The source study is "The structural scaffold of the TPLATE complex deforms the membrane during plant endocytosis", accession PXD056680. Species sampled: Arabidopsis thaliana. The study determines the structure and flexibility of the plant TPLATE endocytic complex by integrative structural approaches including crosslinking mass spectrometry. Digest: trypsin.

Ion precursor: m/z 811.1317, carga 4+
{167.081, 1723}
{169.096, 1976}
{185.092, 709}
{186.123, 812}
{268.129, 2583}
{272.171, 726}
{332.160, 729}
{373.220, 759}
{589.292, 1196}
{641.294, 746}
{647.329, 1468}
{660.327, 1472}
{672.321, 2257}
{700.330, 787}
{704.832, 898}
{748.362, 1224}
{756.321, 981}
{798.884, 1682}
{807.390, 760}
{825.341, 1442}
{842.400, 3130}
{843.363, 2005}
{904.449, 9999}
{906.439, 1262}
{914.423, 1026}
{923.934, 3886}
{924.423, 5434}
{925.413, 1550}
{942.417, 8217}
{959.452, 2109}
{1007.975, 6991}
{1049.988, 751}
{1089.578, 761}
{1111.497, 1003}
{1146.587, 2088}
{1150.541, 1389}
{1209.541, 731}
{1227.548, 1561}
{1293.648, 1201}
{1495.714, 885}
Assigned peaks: {"PS-H2O internal": 167.081, "PA internal": 169.096, "PS internal": 185.092, "GK internal": 186.123, "y(2)": 272.171, "PAY internal": 332.160, "y(3)": 373.220, "y(5)": 589.292, "b(5)": 641.294, "y(12)++": 647.329, "y(6)": 660.327, "y(19)+++": 672.321, "y(13)++": 704.832, "y(14)++": 748.362, "b(6)": 756.321, "y(15)++": 798.884, "y(7)": 807.390, "b(7)-H2O": 825.341, "y(16)++": 842.400, "b(7)": 843.363, "y(8)": 904.449, "a(8)": 914.423, "y(17)++": 923.934, "b(8)": 942.417, "y(18)++": 959.452, "y(19)++": 1007.975, "y(20)-NH3++": 1049.988, "y(10)": 1089.578, "y(11)": 1146.587, "y(22)++": 1150.541, "b(11)-H2O": 1209.541, "b(11)": 1227.548, "y(12)": 1293.648, "y(14)": 1495.714}
Sequence: KSYFDDSVPSTPAYSTSDFGGKPFASETPR
How sure: firm
Mods: none | Share of listed intensity explained: 84% | Backbone bonds with an ion: 20 of 29 | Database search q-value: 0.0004 | Measured neutral mass: 3240.498 Da | Order not shown by the fragments: K1-D5, P9-T11, G21-K22, S26-E27, P29-R30